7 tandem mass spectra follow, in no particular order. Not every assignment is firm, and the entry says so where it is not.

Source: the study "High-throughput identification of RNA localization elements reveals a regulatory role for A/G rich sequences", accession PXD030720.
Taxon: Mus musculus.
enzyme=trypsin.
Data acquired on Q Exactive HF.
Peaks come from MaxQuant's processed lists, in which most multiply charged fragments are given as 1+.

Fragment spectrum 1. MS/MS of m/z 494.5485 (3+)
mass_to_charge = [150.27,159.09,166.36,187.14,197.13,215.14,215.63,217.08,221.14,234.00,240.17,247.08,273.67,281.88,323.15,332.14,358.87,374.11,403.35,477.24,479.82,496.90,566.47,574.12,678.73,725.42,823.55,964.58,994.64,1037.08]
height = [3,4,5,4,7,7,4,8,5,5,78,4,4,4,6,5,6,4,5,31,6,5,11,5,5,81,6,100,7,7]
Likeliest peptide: no confident match
Precursor neutral mass: 1480.624 Da

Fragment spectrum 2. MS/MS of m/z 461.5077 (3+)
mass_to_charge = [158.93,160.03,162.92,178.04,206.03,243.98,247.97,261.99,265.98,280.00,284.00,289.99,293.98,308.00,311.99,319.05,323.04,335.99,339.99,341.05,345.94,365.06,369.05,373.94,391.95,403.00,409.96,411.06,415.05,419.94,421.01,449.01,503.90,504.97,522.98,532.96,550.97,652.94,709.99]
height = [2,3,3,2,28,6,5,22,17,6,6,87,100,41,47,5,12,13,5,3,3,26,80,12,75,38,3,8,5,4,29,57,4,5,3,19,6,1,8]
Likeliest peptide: unidentified
Precursor neutral mass: 1381.501 Da

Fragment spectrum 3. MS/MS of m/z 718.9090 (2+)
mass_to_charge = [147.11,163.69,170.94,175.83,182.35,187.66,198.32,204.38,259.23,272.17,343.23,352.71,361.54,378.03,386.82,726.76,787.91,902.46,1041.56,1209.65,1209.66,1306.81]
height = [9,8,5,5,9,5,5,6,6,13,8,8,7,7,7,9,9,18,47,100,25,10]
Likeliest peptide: no peptide assigned
Precursor neutral mass: 1435.803 Da

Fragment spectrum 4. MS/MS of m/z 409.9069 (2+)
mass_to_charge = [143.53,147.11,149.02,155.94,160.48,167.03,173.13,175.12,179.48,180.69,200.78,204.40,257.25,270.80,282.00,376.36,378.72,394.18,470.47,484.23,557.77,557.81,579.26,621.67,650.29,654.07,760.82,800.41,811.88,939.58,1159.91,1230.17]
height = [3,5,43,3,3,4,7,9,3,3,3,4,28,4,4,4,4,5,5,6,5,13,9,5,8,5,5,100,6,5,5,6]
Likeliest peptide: unknown
Precursor neutral mass: 817.799 Da

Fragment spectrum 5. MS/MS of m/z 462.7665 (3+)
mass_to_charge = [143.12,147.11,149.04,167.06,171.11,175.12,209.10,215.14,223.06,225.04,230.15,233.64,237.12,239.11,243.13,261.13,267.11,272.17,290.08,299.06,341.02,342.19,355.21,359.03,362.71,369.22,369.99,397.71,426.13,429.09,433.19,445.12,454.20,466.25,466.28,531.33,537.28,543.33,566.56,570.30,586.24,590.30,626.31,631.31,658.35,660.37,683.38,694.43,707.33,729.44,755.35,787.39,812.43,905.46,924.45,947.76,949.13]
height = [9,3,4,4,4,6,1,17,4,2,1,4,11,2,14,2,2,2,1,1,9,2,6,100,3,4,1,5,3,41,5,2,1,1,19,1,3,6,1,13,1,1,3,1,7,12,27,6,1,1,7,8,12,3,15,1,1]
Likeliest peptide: no confident match
Precursor neutral mass: 1385.278 Da

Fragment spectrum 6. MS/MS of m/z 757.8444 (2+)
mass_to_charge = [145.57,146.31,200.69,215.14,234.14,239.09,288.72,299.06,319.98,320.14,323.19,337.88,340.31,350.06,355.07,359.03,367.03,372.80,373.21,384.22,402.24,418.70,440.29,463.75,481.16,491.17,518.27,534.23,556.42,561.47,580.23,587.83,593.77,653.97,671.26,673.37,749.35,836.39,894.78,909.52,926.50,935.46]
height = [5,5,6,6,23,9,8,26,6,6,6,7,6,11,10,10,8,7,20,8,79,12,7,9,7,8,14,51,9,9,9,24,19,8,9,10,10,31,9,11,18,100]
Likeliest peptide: unassigned
Precursor neutral mass: 1513.674 Da

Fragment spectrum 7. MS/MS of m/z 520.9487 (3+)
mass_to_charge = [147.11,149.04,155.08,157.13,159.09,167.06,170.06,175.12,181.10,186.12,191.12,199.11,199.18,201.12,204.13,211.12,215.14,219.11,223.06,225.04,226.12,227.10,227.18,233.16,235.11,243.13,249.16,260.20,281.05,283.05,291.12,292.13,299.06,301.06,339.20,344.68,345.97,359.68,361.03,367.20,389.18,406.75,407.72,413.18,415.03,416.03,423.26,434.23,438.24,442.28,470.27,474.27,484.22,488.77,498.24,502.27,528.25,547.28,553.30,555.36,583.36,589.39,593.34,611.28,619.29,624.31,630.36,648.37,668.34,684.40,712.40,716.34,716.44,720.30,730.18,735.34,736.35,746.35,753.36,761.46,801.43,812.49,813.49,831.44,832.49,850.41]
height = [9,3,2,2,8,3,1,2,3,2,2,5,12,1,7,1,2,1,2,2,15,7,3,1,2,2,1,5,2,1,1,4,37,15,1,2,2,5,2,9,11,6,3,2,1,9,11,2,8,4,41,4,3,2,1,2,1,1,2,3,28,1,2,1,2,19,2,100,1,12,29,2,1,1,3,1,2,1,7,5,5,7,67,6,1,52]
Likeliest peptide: unidentified
Precursor neutral mass: 1559.824 Da